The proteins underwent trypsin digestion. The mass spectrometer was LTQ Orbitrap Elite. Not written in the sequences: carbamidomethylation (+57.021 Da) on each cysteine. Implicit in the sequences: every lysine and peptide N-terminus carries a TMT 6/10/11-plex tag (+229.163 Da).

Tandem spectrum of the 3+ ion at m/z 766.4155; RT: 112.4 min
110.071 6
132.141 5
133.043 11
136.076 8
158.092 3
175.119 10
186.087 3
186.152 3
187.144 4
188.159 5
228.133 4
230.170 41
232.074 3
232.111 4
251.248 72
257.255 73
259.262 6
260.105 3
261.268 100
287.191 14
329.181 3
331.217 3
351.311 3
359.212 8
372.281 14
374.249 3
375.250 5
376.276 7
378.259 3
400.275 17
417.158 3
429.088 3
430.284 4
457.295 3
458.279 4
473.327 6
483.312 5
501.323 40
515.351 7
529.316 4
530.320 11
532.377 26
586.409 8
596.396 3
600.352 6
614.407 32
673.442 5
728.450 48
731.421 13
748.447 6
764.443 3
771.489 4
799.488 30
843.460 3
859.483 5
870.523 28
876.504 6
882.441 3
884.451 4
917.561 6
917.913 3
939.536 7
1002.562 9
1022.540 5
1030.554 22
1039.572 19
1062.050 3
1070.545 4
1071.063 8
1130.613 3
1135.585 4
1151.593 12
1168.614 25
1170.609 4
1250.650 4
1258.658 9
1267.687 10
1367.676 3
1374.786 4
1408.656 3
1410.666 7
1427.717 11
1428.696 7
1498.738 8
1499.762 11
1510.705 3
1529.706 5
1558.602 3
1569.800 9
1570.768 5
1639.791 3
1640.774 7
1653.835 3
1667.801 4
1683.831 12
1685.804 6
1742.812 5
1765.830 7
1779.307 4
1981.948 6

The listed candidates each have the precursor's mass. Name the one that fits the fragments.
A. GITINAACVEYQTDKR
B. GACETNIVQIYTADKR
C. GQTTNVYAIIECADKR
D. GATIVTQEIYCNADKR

Choice A (GITINAACVEYQTDKR). b and y ions matched: 20 for A, 5 for B, 5 for C and 5 for D.

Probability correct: 0.99
Assigned peaks:
m/z 133.043: imm. C(cam)
m/z 136.076: imm. Y
m/z 158.092: y1-NH3
m/z 175.119: y1
m/z 186.087: internal NA
m/z 228.133: internal IN
m/z 230.170: whole tag
m/z 232.074: internal AC
m/z 232.111: internal CV-CO
m/z 260.105: internal CV
m/z 287.191: b1
m/z 329.181: internal TIN
m/z 372.281: a2
m/z 400.275: b2
m/z 417.158: internal NAAC
m/z 473.327: a3
m/z 483.312: b3-H2O
m/z 501.323: b3
m/z 515.351: y2-NH3
m/z 532.377: y2
m/z 586.409: a4
m/z 596.396: b4-H2O
m/z 614.407: b4
m/z 728.450: b5
m/z 731.421: y4-NH3
m/z 748.447: y4
m/z 771.489: a6
m/z 799.488: b6
m/z 859.483: y5-NH3
m/z 870.523: b7
m/z 876.504: y5
m/z 1002.562: a8
m/z 1022.540: y6-NH3
m/z 1030.554: b8
m/z 1039.572: y6
m/z 1151.593: y7-NH3
m/z 1168.614: y7
m/z 1250.650: y8-NH3
m/z 1258.658: b10
m/z 1267.687: y8
m/z 1427.717: y9
m/z 1498.738: y10
m/z 1569.800: y11
m/z 1683.831: y12